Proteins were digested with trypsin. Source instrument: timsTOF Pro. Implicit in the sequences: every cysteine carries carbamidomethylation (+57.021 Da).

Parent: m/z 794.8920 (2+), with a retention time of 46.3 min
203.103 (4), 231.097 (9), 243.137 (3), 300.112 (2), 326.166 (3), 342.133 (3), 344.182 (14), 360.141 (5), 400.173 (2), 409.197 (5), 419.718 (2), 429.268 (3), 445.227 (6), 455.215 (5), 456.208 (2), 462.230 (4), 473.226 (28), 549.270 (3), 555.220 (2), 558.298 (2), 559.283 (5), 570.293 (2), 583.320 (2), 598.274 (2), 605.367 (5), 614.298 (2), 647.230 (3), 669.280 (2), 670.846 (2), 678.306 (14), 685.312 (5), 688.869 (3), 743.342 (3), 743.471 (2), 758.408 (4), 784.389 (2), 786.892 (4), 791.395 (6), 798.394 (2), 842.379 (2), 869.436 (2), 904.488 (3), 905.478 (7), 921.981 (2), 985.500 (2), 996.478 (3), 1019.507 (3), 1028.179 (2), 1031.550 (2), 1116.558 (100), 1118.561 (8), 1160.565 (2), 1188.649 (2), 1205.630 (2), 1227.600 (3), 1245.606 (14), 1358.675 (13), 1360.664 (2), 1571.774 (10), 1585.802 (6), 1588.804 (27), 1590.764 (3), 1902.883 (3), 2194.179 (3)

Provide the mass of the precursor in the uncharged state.
1587.769 Da, the result of (m/z minus 1.00728) times 2.

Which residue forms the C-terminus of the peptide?
That is lysine (K).

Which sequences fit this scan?
TELEPDLLESWEK
Certainty: almost certain, 99%

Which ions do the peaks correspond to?
203.10: a2, 231.10: b2, 326.17: b3-H2O, 342.13: internal EPD, 344.18: b3, 445.23: a4, 455.22: b4-H2O, 462.23: y3, 473.23: b4, 549.27: y4, 614.30: y10-H2O++, 670.85: y11-H2O++, 678.31: y5, 685.31: b6, 791.40: y6, 798.39: b7, 904.49: y7, 1019.51: y8, 1116.56: y9, 1227.60: y10-H2O, 1245.61: y10, 1358.68: y11

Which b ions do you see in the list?
b2, b3, b4, b6 and b7.

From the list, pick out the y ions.
y3, y4, y5, y6, y7, y8, y9, y10 and y11.

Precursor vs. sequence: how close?
Taking 794.8907 as the calculated m/z, the error equals +1.7 ppm.

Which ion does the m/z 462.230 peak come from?
Ion y3 is the peak at m/z 462.230: the last 3 residues (WEK), charge 1+.